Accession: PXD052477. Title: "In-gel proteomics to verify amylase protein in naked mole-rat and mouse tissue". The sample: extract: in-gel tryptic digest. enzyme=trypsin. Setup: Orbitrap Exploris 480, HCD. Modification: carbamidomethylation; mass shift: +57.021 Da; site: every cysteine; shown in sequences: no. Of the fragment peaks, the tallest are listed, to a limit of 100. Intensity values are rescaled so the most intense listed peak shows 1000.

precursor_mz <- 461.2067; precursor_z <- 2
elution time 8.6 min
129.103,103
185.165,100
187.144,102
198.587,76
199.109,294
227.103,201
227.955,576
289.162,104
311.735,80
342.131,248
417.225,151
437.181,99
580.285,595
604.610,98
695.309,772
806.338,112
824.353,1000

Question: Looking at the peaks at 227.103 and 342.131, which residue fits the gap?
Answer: It works out to 115.028, which fits aspartate (D) (residue mass 115.027).

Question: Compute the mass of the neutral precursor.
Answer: In daltons, 920.399, from (m/z − 1.00728) × 2.

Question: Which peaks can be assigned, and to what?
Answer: y3 +GGR = 289.16, y4 +Q = 417.23, y5 +Y = 580.29, y6 +D = 695.31, y7 +E = 824.35, b2 +PE = 227.10, b3 +D = 342.13, y7-H2O = 806.34, a2 = 199.11

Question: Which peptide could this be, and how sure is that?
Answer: PEDYQGGR, 0.99

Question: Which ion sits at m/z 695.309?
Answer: It is y6 at m/z 695.309: the last 6 residues (DYQGGR), charge 1+.